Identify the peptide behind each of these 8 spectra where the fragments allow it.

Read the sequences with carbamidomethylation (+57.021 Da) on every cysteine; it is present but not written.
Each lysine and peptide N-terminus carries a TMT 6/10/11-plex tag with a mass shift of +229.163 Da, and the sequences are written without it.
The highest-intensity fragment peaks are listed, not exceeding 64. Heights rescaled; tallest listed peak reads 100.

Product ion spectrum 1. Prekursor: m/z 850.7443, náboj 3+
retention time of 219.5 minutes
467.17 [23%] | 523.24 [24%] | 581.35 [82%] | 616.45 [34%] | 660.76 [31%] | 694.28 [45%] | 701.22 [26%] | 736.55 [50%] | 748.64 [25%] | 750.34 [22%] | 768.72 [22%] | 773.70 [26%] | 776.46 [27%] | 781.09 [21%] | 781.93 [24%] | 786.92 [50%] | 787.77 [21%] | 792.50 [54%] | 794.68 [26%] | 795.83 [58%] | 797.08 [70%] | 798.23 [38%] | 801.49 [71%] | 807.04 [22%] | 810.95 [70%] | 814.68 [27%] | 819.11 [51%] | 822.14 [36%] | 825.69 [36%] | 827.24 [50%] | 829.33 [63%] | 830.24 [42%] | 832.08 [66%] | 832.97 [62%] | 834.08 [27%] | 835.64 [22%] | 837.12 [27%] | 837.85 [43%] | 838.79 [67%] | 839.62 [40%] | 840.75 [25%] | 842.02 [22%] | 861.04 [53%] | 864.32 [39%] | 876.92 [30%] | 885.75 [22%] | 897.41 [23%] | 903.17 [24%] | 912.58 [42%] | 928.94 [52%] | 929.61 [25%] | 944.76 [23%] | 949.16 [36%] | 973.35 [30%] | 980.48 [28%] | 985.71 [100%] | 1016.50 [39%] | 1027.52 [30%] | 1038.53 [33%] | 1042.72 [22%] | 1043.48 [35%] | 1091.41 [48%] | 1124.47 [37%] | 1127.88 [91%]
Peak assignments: 581.35 = y(4); 616.45 = y(10)++; 660.76 = b(10)++; 694.28 = y(5); 928.94 = b(15)++; 985.71 = b(16)++; 1043.48 = y(8); 1124.47 = b(18)++
Top candidate: TGM[Oxidation]VLLCGEITSM[Oxidation]AMIDYQR, probability 45% / TGM[Oxidation]VLLCGEITSMAM[Oxidation]IDYQR, probability 40%
Same sequence; the site is what is uncertain.
Source protein: S-adenosylmethionine synthase isoform type-1 (Mat1a, P13444)

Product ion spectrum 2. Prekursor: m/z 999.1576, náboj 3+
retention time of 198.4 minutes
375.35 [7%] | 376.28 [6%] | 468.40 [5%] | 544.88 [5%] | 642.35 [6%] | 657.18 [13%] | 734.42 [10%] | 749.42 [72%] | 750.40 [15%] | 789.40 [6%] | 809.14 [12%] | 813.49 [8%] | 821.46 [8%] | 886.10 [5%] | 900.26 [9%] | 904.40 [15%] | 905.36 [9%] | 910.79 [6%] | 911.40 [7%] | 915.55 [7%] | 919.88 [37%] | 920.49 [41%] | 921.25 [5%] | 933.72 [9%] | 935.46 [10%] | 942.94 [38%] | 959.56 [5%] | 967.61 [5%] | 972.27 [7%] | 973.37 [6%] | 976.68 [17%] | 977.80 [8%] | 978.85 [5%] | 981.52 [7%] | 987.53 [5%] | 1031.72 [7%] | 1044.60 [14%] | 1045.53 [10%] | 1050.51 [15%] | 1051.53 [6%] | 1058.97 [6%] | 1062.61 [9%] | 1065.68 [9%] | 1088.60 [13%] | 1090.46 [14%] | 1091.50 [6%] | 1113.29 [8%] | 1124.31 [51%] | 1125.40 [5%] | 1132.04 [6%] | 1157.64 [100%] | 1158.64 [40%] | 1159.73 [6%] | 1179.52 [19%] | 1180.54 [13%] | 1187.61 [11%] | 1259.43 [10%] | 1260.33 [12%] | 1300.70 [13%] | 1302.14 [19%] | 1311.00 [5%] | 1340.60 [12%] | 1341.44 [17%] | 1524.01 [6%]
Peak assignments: 375.35 = y(4)++; 468.40 = y(5)++; 749.42 = y(4); 750.40 = y(4) isotope; 809.14 = b(13)++; 915.55 = b(7); 919.88 = y(13)++; 935.46 = y(5); 967.61 = y(14)-H2O++; 976.68 = y(14)++; 1044.60 = b(8); 1045.53 = b(8) isotope; 1050.51 = y(6); 1051.53 = y(6) isotope; 1124.31 = b(18)++; 1157.64 = b(9); 1158.64 = b(9) isotope; 1179.52 = y(7); 1180.54 = y(7) isotope
Top candidate: GLGLESEELPSQM[Oxidation]SIEDWPEM[Oxidation]K, probability 90%
PTMs: oxidation on M13 and oxidation on M21 | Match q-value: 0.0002 | Source protein: Alpha-methylacyl-CoA racemase (Amacr, P70473) | Order not fixed by the main ion series: G1-E7, P10-M13, S14-I15, P19-K22

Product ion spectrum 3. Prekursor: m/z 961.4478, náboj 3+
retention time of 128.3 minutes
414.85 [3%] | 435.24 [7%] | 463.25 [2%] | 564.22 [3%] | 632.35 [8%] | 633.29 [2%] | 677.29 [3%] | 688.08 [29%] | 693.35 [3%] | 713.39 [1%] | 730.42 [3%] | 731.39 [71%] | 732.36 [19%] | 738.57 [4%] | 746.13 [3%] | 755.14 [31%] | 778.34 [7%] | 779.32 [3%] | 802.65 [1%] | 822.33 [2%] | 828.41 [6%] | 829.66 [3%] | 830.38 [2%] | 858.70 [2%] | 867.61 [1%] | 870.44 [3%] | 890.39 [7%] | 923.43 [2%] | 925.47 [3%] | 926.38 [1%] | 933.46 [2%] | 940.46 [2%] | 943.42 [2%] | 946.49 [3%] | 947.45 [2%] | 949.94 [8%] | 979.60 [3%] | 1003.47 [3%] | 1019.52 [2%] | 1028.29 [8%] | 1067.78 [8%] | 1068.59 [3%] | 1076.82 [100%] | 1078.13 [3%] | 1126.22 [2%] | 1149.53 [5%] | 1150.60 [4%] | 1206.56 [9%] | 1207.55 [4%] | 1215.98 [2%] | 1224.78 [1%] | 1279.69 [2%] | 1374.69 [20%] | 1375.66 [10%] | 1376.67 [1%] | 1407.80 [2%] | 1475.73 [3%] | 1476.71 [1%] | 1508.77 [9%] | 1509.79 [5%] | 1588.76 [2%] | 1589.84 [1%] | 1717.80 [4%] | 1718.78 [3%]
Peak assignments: 435.24 = y(3); 564.22 = y(4); 632.35 = b(4); 633.29 = b(4) isotope; 688.08 = y(12)++; 693.35 = y(5); 731.39 = b(5); 732.36 = b(5) isotope; 738.57 = y(13)++; 755.14 = b(12)++; 828.41 = b(6); 923.43 = y(7); 925.47 = b(7); 926.38 = b(7) isotope; 979.60 = y(17)++; 1028.29 = y(18)++; 1067.78 = y(19)-H2O++; 1076.82 = y(19)++; 1126.22 = y(20)++; 1149.53 = y(9); 1150.60 = y(9) isotope; 1206.56 = y(10); 1207.55 = y(10) isotope; 1374.69 = y(12); 1375.66 = y(12) isotope; 1407.80 = b(11); 1475.73 = y(13); 1476.71 = y(13) isotope; 1508.77 = b(12); 1509.79 = b(12) isotope
Top candidate: DATDVPPPPCQTPAGPETEEEPYR, probability 99%
PTMs: only the fixed ones | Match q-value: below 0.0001 | Order not fixed by the main ion series: D1-D4, P8-Q11, P13-A14, P16-E17, T18-E19, P22-R24

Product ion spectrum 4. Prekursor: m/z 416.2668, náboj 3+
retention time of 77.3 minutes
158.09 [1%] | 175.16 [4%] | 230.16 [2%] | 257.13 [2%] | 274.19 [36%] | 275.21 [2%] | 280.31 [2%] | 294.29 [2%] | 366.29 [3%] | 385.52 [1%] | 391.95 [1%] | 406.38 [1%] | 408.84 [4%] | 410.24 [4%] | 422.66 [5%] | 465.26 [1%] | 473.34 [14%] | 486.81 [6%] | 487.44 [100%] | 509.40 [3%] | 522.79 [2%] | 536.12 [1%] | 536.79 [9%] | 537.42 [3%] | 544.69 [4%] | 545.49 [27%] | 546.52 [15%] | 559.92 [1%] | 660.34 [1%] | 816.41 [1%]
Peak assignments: 175.16 = y(1); 274.19 = y(2); 366.29 = b(3)++; 410.24 = parent-H2O+++; 422.66 = b(4)++; 487.44 = b(5)++; 536.79 = b(6)++; 660.34 = y(6)
Top candidate: KSGIEVR, probability 98%
PTMs: only the fixed ones | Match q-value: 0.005 | Source protein: N-acylneuraminate cytidylyltransferase (Cmas, P69060) | Order not fixed by the main ion series: S2-G3

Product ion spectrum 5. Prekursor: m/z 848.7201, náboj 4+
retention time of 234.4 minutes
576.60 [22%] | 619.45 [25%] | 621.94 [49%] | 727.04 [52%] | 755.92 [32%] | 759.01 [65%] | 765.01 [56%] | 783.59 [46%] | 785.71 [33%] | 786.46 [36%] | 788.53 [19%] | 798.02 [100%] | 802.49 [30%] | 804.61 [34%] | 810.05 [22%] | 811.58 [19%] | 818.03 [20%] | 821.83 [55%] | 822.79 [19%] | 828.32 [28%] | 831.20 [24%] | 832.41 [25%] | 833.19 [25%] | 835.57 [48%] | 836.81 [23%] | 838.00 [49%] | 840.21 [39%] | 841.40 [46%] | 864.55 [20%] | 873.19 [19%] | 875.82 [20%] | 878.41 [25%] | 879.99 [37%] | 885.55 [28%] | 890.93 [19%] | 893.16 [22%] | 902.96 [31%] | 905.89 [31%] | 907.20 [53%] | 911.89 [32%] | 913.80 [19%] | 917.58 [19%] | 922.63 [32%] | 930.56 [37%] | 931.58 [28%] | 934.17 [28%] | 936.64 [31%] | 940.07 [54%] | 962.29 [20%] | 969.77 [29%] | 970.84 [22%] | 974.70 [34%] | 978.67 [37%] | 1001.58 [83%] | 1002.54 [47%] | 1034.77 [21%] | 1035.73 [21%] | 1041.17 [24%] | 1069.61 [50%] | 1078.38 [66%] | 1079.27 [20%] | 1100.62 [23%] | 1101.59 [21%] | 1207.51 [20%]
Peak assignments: 576.60 = b(9)++; 765.01 = b(20)+++; 798.02 = b(21)+++; 802.49 = y(7); 878.41 = b(15)++; 911.89 = y(17)++; 913.80 = b(16)++; 930.56 = y(8); 931.58 = y(8) isotope; 940.07 = b(25)+++; 1001.58 = y(9); 1002.54 = y(9) isotope; 1034.77 = b(18)++; 1078.38 = b(19)++; 1100.62 = y(10)
Top candidate: RVLVIGLGNSGCDIAAELSHVAQQVIISSR, probability 99%
PTMs: only the fixed ones | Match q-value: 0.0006 | Source protein: Flavin-containing monooxygenase 3 (Fmo3, Q9EQ76) | Order not fixed by the main ion series: R1-N9, S10-D13, I14-A15, E17-L18, Q24-V25, I26-R30

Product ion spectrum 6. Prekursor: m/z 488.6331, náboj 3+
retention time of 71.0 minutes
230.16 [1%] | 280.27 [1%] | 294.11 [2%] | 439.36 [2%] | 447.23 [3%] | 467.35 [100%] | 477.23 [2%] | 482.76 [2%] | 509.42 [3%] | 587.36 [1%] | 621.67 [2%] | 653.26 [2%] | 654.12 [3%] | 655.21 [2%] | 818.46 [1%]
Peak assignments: 447.23 = y(2); 509.42 = b(5)++
Top candidate: KPAM[Oxidation]DAK, probability 85%
PTMs: oxidation on M4 | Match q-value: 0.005 | Order not fixed by the main ion series: K1-D5, A6-K7

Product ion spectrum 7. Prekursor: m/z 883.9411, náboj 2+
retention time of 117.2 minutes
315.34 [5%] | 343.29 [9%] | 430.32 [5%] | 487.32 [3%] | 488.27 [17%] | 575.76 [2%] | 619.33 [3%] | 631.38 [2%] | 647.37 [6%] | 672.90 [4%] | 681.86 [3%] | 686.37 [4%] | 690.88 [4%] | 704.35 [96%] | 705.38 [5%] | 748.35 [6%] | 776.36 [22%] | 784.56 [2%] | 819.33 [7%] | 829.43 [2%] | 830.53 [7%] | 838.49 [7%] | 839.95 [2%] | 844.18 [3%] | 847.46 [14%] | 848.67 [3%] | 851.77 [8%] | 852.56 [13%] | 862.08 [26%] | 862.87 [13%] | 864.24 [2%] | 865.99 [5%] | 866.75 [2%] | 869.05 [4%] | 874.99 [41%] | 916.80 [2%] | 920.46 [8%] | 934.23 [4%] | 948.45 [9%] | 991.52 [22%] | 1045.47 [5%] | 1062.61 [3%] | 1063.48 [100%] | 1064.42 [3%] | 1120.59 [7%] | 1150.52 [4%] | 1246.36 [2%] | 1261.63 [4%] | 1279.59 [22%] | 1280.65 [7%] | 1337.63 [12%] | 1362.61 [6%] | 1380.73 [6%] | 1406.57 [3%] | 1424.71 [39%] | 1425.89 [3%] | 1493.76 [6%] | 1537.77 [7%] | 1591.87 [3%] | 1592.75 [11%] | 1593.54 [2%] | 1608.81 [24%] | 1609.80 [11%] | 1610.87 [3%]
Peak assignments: 315.34 = a(1); 343.29 = b(1); 430.32 = b(2); 487.32 = b(3); 488.27 = y(4); 619.33 = a(4); 647.37 = b(4); 686.37 = y(6)-H2O; 704.35 = y(6); 705.38 = y(6) isotope; 748.35 = a(5); 776.36 = b(5); 829.43 = b(6)-H2O; 847.46 = b(6); 874.99 = parent-H2O++; 948.45 = b(7); 991.52 = y(9); 1045.47 = b(8)-H2O; 1063.48 = b(8); 1064.42 = b(8) isotope; 1120.59 = y(10); 1150.52 = b(9); 1261.63 = b(10)-H2O; 1279.59 = b(10); 1337.63 = y(12); 1362.61 = b(11)-H2O; 1380.73 = b(11); 1406.57 = y(13)-H2O; 1424.71 = y(13); 1425.89 = y(13) isotope; 1493.76 = b(12); 1592.75 = b(13)
Top candidate: LSGCEATDSETLVR, probability 99%
PTMs: only the fixed ones | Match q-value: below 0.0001 | Order not fixed by the main ion series: none

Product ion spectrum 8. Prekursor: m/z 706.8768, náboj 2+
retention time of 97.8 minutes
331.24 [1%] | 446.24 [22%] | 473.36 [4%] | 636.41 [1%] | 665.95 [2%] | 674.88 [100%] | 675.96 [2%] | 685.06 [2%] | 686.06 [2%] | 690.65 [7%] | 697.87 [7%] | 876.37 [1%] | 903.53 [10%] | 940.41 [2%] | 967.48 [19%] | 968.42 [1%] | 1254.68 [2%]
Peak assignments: 331.24 = b(1); 446.24 = b(2); 473.36 = y(2); 636.41 = y(3); 697.87 = parent-H2O++; 940.41 = b(6); 967.48 = y(6); 968.42 = y(6) isotope
Top candidate: TDPSM[Oxidation]YPK, probability 99%
PTMs: oxidation on M5 | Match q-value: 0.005 | Source protein: Beta-glucuronidase (Gusb, P06760) | Order not fixed by the main ion series: P3-M5, P7-K8

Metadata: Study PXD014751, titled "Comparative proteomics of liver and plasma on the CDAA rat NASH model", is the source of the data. Species: Rattus norvegicus. The sample: strain: Han Wistar (RjHan:WI); time: 12 weeks on diet; diet: CDAA and CSAA animals mixed in one TMT plex. Proteolytic enzyme: trypsin. Setup: Orbitrap Fusion Lumos, CID. Fragment tolerance: 0.5 m/z.